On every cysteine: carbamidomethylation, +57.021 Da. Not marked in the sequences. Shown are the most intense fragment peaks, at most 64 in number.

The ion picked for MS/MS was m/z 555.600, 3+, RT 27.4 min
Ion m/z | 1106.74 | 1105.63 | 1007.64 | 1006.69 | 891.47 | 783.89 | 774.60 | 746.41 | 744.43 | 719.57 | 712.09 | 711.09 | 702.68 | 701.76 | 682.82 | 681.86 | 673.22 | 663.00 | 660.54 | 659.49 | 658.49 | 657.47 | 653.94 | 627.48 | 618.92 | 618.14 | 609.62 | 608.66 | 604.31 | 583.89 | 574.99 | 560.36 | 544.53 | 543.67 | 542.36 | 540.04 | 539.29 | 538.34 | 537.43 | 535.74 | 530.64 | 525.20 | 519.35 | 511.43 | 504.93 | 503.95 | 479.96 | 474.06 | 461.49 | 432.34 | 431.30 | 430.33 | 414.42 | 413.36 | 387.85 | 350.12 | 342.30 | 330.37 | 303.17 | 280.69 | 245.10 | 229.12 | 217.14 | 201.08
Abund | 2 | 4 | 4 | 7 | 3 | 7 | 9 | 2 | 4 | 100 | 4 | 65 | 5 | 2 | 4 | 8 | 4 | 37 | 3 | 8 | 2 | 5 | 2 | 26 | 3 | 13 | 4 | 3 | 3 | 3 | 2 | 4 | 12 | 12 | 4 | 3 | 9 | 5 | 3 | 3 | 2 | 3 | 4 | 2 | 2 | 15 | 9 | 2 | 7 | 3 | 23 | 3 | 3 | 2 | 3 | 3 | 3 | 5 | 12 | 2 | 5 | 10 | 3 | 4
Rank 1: DEGQKVSFDVEQGAR
How sure: 0.99
Modifications: none
Calculated mass: 1663.7802 Da
Matched intensity: 44%
Cleavages seen: 9 of 14
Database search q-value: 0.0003
Source protein: Cold shock protein CspC (cspC, P39158)
Position in protein: 42-56
Protein's organism: Bacillus subtilis
Cleavage: one end was not made by the enzyme
Stretches of unproven order: D1-E2, G3-Q4, K5-V6, G13-R15
Peak annotations:
a(2)+	217.14
y(2)-NH3+	229.12
b(2)+	245.10
y(3)+	303.17
y(7)++	387.85
b(4)+	430.33
y(4)+	431.30
y(4)+ isotope	432.34
y(8)++	461.49
b(9)++	503.95
y(5)-H2O+	542.36
b(10)-H2O++	544.53
y(5)+	560.36
b(11)++	618.14
b(6)+	657.47
b(6)+ isotope	658.49
y(6)+	659.49
y(6)+ isotope	660.54
y(13)++	711.09
b(7)+	744.43
y(7)+	774.60
b(8)+	891.47
b(9)+	1006.69
b(9)+ isotope	1007.64
b(10)+	1105.63
b(10)+ isotope	1106.74

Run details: The biological material was derived from Bacillus subtilis subsp. subtilis str. 168. Experimental condition: strain: 168 trp+; material: cells (intracellular proteins); extract: Arg-C digest; method: LTQ Orbitrap Elite, CID. Ion dissociation was performed by CID. Fragment tolerance: 0.5 m/z.